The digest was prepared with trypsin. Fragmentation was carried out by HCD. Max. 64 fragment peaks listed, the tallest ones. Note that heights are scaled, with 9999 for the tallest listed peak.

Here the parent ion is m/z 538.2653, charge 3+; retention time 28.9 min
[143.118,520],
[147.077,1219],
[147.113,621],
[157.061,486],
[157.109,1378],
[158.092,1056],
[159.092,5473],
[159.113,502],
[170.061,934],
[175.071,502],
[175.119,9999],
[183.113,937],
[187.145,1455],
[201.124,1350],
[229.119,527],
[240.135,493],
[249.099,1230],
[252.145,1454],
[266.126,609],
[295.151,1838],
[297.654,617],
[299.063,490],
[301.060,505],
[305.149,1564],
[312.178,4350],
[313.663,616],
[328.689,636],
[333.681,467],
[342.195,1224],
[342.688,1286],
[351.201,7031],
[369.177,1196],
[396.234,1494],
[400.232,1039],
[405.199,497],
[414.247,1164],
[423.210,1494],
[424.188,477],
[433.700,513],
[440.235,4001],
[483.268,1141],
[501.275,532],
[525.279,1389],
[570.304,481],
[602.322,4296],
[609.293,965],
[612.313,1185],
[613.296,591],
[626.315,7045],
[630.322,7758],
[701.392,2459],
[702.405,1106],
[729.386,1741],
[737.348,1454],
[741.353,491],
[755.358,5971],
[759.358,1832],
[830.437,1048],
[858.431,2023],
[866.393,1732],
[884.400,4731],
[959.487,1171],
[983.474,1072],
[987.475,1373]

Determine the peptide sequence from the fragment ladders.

With m/z 538.2653 and charge 3+, the precursor has a neutral mass of 1611.774 Da.

Series: y; read from: C-terminus; start: water plus a proton (19.018):
y1 175.119: +156.101 = R
y2 312.178: +137.059 = H
y3 440.235: +128.057 = Q
y4 626.315: +186.080 = W
y5 755.358: +129.043 = E
y6 884.400: +129.042 = E
y7 983.474: +99.074 = V
What is left from the last y ion to MH+: 629.31 = a stretch of undetermined residues

The b series is read from the N-terminus and starts from a proton (1.007):
b? 414.247: +413.240 = a stretch of undetermined residues
b? 501.275: +87.028 = S
b? 630.322: +129.047 = E
b? 729.386: +99.064 = V
b? 858.431: +129.045 = E
b? 987.475: +129.044 = E

Combined: [413.240 Da]SEVEEWQHR. These steps give only the mass of each gap.

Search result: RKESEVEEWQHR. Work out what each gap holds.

413.240: RKE, 413.239 by calculation
Calculated mass 1611.775 Da; observed 1611.774 Da.

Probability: 0.99
Fragment matches: 175.119 y1, 312.178 y2, 440.235 y3, 626.315 y4, 313.663 y4++, 755.358 y5, 884.400 y6, 983.474 y7, 414.247 b3, 501.275 b4, 630.322 b5, 729.386 b6, 858.431 b7, 987.475 b8, 157.109 y1-H2O, 158.092 y1-NH3, 295.151 y2-NH3, 423.210 y3-NH3, 609.293 y4-NH3, 305.149 y4-NH3++, 737.348 y5-H2O, 369.177 y5-H2O++, 866.393 y6-H2O, 433.700 y6-H2O++, 396.234 b3-H2O, 483.268 b4-H2O, 612.313 b5-H2O, 613.296 b5-NH3, 602.322 a5, 701.392 a6, 830.437 a7, 201.124 internal EV-CO, 229.119 internal EV, 266.126 internal QH, 159.092 imm(W)